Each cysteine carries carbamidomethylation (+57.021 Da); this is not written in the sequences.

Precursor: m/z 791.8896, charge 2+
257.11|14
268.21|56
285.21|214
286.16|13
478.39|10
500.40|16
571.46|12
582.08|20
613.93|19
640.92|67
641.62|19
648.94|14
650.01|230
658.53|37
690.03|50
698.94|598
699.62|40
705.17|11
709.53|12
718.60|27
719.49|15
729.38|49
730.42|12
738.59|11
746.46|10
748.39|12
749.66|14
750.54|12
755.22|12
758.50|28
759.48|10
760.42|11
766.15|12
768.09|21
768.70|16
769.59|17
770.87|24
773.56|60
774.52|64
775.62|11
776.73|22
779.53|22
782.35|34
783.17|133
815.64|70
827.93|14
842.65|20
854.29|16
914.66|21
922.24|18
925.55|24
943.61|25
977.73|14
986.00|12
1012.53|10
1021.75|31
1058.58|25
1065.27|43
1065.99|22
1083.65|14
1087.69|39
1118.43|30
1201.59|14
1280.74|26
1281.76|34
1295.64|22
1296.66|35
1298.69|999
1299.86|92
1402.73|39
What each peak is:
658.53: y6
729.38: y7
943.61: y9
1087.69: y11
1298.69: y13
650.01: y13^2
718.60: y14^2
285.21: b2
1402.73: b14
1280.74: y13-H2O
1281.76: y13-NH3
640.92: y13-H2O^2
268.21: b2-NH3
783.17: p-H2O^2
730.42: y7 13C
1299.86: y13 13C
Rank 1: FHPNGSTLASAGFDR[Label:13C(6)] (prob. 0.99)
PTMs: a heavy SILAC label on R15
Calculated mass: 1581.7631 Da
Intensity explained: 54%
Bond coverage: 7 of 14
Organism: Mus musculus
Precursor neutral mass: 1581.765 Da
Order not fixed by the main ion series: P3-N4, G5-S6, T7-L8, S10-D14

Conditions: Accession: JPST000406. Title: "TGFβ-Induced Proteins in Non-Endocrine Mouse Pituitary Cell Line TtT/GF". Sample organism: Mus musculus. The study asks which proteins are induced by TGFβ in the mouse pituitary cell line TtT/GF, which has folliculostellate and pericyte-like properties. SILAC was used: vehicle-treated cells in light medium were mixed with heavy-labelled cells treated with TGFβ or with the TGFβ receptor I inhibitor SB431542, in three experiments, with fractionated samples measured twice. Protease for the digest: trypsin. The data come from LTQ Orbitrap. Fragments were measured at unit resolution, so match them within 0.5 m/z.